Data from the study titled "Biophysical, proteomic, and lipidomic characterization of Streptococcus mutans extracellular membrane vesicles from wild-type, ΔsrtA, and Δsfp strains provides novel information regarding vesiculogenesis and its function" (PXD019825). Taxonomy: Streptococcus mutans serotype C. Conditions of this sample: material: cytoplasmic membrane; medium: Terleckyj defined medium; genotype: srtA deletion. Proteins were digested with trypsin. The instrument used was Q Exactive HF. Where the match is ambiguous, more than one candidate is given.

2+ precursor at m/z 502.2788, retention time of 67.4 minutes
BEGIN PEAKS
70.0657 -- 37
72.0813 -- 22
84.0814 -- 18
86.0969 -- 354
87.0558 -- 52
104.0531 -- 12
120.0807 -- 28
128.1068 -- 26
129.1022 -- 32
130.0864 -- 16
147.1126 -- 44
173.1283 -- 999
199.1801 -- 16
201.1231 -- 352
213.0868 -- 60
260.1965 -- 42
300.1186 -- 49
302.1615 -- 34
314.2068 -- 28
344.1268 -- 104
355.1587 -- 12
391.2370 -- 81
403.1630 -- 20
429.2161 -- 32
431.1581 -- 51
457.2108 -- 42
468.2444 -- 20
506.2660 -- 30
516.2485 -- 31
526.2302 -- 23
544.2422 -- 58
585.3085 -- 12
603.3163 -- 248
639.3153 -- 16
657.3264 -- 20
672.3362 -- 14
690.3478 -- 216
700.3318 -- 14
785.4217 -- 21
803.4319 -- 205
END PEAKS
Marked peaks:
  70.0657 imm(P)
  84.0814 imm(K-NH3)
  86.0969 imm(L/I)
  104.0531 imm(M)
  129.1022 y1-H2O
  130.0864 y1-NH3
  147.1126 y1
  173.1283 a2
  201.1231 b2
  213.0868 int. PD
  260.1965 y2
  300.1186 int. SPD
  302.1615 y5²⁺
  314.2068 b3
  344.1268 int. PDM
  391.2370 y3
  431.1581 int. SPDM
  457.2108 int. PDML
  506.2660 y4
  585.3085 y5-H2O
  603.3163 y5
  672.3362 y6-H2O
  690.3478 y6
  785.4217 y7-H2O
  803.4319 y7
Peptide: SLLSPDMLK (near certain, 99%)
Mods: none; Explained intensity: 89%; Cleavages seen: 7 of 8; Protein: Trigger factor (tig, Q8CWZ6); Species: Streptococcus mutans; Precursor neutral mass: 1002.543 Da; Residues the ladder does not order: S1-L2